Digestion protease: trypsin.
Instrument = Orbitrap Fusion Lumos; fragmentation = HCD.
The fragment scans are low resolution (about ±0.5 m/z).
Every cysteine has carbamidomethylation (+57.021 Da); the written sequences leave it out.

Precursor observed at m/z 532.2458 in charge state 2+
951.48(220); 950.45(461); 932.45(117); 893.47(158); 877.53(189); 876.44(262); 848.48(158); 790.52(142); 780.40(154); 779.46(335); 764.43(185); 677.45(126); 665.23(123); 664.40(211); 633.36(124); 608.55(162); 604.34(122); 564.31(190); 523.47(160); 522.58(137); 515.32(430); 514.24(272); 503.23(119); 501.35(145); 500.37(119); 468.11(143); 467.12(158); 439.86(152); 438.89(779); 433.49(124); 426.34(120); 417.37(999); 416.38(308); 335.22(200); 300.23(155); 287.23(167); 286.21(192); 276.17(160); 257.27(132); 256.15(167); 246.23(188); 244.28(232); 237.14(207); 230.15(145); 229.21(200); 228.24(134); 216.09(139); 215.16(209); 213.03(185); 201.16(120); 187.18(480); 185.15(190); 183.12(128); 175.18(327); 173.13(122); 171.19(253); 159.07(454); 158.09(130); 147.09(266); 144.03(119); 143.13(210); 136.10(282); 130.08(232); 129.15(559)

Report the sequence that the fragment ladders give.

The precursor at m/z 532.2458 with charge 2+ has a neutral mass of 1062.477 Da.

y ions read from the C-terminal end; the starting point is water plus a proton (19.018):
y1 175.18: +156.16 = R
y2 335.22: +160.04 = C(+57.02)
y4 564.31: +229.09 = a gap consistent with D + N, or K/Q + T
y5 677.45: +113.14 = L/I
y6 764.43: +86.98 = S
y7 893.47: +129.04 = E
y8 950.45: +56.98 = G
MH+ minus the last y ion: 113.03 = L/I

b series, N-terminal residue first, counted from a proton (1.007):
b2 171.19: +170.18 = a gap consistent with A + V, or G + L/I
b3 300.23: +129.04 = E
b5 500.37: +200.14 = a gap consistent with A + E, or L/I + S, or T + V

Sequence with mass gaps: LGESL{229.09}CR. L stands for leucine or isoleucine, which have the same mass.

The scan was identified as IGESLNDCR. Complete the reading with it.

ND accounts for the 229.09 gap (calc. 229.070).
The whole peptide comes to 1062.476 Da, against 1062.477 measured.

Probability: 0.99
Fragment assignments: 950.45: y8, 175.18: y1, 876.44: y7-NH3, 171.19: b2, 951.48: y8 isotope, 143.13: a2, 335.22: y2, 564.31: y4, 877.53: y7-NH3 isotope, 764.43: y6, 523.47: p-H2O(2+), 893.47: y7, 300.23: b3, 677.45: y5, 500.37: b5, 932.45: y8-H2O